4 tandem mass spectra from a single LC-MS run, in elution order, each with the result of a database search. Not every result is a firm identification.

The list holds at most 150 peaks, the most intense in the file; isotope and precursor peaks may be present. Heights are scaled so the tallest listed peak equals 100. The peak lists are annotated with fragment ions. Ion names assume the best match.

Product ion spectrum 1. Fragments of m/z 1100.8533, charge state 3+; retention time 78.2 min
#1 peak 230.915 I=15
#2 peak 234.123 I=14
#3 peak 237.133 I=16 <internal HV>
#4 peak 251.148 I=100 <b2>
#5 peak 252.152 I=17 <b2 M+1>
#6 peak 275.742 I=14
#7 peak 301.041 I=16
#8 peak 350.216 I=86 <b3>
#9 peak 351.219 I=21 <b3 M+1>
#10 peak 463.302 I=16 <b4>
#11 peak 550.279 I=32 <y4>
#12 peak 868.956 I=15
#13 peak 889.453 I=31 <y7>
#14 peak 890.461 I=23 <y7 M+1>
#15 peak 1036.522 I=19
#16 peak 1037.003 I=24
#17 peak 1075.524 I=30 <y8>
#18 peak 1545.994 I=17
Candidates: {"IHVIGASNEQN(+0.98)GM(+15.99)FSVEKHEWPIEPFMR selected as M+1": "45%", "IHVIGASN(+0.98)EQNGM(+15.99)FSVEKHEWPIEPFMR selected as M+1": "10%"}
Precursor neutral mass: 3299.538 Da (M+1 peak)

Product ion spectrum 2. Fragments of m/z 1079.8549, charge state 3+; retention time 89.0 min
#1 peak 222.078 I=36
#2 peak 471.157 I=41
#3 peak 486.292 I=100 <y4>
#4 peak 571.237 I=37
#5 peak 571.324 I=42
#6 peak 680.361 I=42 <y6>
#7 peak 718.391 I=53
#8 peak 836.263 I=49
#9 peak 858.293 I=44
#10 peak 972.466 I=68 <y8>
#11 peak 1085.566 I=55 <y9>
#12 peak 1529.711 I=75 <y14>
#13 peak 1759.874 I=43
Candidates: {"M(+15.99)TPGIGFVFPGQGSQSVGMGQALYEGHPELK selected as M+2": "45%"}
Precursor neutral mass: 3236.543 Da (M+2 peak)

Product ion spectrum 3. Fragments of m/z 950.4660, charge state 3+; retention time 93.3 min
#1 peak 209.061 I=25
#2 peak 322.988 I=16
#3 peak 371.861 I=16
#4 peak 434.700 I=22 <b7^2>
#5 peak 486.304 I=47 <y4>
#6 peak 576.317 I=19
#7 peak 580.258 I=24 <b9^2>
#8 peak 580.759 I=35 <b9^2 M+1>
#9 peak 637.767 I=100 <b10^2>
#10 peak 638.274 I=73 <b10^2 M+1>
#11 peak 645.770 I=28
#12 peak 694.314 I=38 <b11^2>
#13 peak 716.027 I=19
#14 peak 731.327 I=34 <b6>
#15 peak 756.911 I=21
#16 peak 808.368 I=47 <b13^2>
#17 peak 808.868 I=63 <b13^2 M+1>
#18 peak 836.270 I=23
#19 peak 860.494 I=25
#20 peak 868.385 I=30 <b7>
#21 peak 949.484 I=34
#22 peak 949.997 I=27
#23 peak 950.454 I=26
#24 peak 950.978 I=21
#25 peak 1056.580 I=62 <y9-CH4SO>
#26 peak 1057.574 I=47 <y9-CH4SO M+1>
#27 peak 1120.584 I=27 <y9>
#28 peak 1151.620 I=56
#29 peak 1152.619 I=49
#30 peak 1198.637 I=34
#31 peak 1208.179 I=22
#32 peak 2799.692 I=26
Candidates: {"GRWEMAHYQDLLDIPM(+15.99)YNIPTIR selected as M+1": "90%"}
Explained intensity: 57%
Protein match: Putative Tn7-like transposition protein C (NITMOv2_0118, A0A0K2G6J0)
Precursor neutral mass: 2848.376 Da (M+1 peak)

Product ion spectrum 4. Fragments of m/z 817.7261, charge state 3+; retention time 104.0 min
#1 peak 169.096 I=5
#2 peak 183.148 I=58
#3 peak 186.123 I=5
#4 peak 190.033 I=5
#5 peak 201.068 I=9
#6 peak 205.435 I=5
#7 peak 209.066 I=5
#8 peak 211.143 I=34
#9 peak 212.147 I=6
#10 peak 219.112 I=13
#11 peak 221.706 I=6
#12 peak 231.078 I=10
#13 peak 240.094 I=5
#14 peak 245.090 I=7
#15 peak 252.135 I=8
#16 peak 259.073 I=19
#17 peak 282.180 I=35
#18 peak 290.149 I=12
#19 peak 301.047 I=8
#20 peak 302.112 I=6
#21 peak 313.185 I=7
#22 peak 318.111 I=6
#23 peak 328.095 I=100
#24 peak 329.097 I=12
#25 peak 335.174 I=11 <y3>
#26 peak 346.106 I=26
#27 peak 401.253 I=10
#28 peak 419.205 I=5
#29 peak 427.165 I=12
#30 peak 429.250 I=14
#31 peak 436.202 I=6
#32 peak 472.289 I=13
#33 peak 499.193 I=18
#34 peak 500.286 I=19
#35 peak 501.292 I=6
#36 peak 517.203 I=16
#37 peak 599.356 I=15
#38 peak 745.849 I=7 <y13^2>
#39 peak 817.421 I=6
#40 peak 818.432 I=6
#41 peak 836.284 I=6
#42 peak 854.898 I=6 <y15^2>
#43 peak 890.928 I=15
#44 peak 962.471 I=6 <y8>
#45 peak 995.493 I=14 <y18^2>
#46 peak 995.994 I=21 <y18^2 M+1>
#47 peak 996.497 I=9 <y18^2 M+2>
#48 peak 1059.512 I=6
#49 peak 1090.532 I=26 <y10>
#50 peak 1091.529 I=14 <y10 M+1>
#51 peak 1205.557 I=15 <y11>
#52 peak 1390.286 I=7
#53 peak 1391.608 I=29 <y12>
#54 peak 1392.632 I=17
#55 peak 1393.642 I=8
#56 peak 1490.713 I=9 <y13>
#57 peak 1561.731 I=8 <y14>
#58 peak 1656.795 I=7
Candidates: {"AGM(+15.99)SVPIAFAVWDGANIERN(+0.98)GMK": "85%", "AGM(+15.99)SVPIAFAVWDGAN(+0.98)IERNGMK": "5%"}
Localization is not certain.
Explained intensity: 22%
Protein match: Putative Nitrite oxidoreductase, membrane subunit (NITMOv2_3624, A0A0K2GGE5)
Precursor neutral mass: 2450.156 Da

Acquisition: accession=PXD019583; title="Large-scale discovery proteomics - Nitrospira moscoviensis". Sample source (organism): Nitrospira moscoviensis. The digestion used trypsin. The mass spectrometer used for acquisition was Q Exactive.